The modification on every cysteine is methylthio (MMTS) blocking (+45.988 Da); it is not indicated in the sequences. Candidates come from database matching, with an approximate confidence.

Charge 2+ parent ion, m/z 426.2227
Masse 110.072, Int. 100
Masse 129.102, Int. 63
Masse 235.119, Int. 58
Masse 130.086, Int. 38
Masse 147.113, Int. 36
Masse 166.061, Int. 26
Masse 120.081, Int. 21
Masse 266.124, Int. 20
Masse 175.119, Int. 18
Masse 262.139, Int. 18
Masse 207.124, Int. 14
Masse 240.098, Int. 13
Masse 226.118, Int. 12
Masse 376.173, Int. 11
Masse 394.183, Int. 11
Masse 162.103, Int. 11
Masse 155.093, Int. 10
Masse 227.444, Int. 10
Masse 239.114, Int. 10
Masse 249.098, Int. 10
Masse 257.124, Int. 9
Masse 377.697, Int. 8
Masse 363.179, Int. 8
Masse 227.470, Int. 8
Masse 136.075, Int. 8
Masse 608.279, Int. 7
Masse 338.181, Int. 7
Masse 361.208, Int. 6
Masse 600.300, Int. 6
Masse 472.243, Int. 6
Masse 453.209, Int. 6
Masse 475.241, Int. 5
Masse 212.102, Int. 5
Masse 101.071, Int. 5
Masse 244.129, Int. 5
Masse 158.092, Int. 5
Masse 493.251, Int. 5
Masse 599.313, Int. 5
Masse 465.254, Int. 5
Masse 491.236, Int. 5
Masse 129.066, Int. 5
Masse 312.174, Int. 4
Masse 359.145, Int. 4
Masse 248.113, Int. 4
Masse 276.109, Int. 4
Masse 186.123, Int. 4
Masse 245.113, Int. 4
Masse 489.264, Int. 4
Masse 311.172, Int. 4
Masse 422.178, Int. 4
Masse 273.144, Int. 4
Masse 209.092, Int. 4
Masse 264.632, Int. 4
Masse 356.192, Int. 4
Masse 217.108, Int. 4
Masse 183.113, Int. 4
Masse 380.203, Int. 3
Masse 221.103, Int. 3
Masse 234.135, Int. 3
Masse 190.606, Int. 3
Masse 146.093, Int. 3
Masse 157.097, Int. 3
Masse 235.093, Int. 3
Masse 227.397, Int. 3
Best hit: PHQQVDK (confident)
Formula: C36H58N12O12
Monoisotopic mass: 850.4297 Da
Precursor error: +1.3 ppm
Backbone bonds with an ion: 6 of 6
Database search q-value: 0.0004
Precursor neutral mass: 850.431 Da
Cleavage: one end was not made by the enzyme
Order not fixed by the main ion series: none
Annotation:
Masse 110.072, Int. 100 [immonium H]
Masse 129.102, Int. 63 [y1-H2O]
Masse 235.119, Int. 58 [b2]
Masse 130.086, Int. 38 [y1-NH3]
Masse 147.113, Int. 36 [y1]
Masse 166.061, Int. 26 [unknown]
Masse 120.081, Int. 21 [unknown]
Masse 266.124, Int. 20 [internal HQ]
Masse 175.119, Int. 18 [unknown]
Masse 262.139, Int. 18 [y2]
Masse 207.124, Int. 14 [a2]
Masse 240.098, Int. 13 [unknown]
Masse 226.118, Int. 12 [unknown]
Masse 376.173, Int. 11 [unknown]
Masse 394.183, Int. 11 [internal HQQ]
Masse 162.103, Int. 11 [unknown]
Masse 155.093, Int. 10 [unknown]
Masse 227.444, Int. 10 [unknown]
Masse 239.114, Int. 10 [unknown]
Masse 249.098, Int. 10 [unknown]
Masse 257.124, Int. 9 [internal QQ]
Masse 377.697, Int. 8 [y6 2+]
Masse 363.179, Int. 8 [b3]
Masse 227.470, Int. 8 [unknown]
Masse 136.075, Int. 8 [unknown]
Masse 608.279, Int. 7 [unknown]
Masse 338.181, Int. 7 [unknown]
Masse 361.208, Int. 6 [y3]
Masse 600.300, Int. 6 [y5-NH3]
Masse 472.243, Int. 6 [y4-NH3]
Masse 453.209, Int. 6 [unknown]
Masse 475.241, Int. 5 [unknown]
Masse 212.102, Int. 5 [unknown]
Masse 101.071, Int. 5 [immonium Q]
Masse 244.129, Int. 5 [y2-H2O]
Masse 158.092, Int. 5 [unknown]
Masse 493.251, Int. 5 [internal HQQV]
Masse 599.313, Int. 5 [y5-H2O]
Masse 465.254, Int. 5 [unknown]
Masse 491.236, Int. 5 [b4]
Masse 129.066, Int. 5 [unknown]
Masse 312.174, Int. 4 [unknown]
Masse 359.145, Int. 4 [unknown]
Masse 248.113, Int. 4 [unknown]
Masse 276.109, Int. 4 [unknown]
Masse 186.123, Int. 4 [unknown]
Masse 245.113, Int. 4 [y2-NH3]
Masse 489.264, Int. 4 [y4]
Masse 311.172, Int. 4 [unknown]
Masse 422.178, Int. 4 [unknown]
Masse 273.144, Int. 4 [unknown]
Masse 209.092, Int. 4 [unknown]
Masse 264.632, Int. 4 [unknown]
Masse 356.192, Int. 4 [internal QQV]
Masse 217.108, Int. 4 [b2-H2O]
Masse 183.113, Int. 4 [unknown]
Masse 380.203, Int. 3 [unknown]
Masse 221.103, Int. 3 [unknown]
Masse 234.135, Int. 3 [unknown]
Masse 190.606, Int. 3 [unknown]
Masse 146.093, Int. 3 [unknown]
Masse 157.097, Int. 3 [unknown]
Masse 235.093, Int. 3 [unknown]
Masse 227.397, Int. 3 [unknown]

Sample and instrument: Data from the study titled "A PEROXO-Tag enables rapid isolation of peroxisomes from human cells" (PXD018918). Organism(s): Homo sapiens. The sample: strain: HEK293T; material: whole-cell lysate; extract: none (whole-cell digest); pool: Control-PEROXO and HA-PEROXO cells combined, high pH fractionated. Digested with trypsin. Instrument used: Q Exactive HF-X.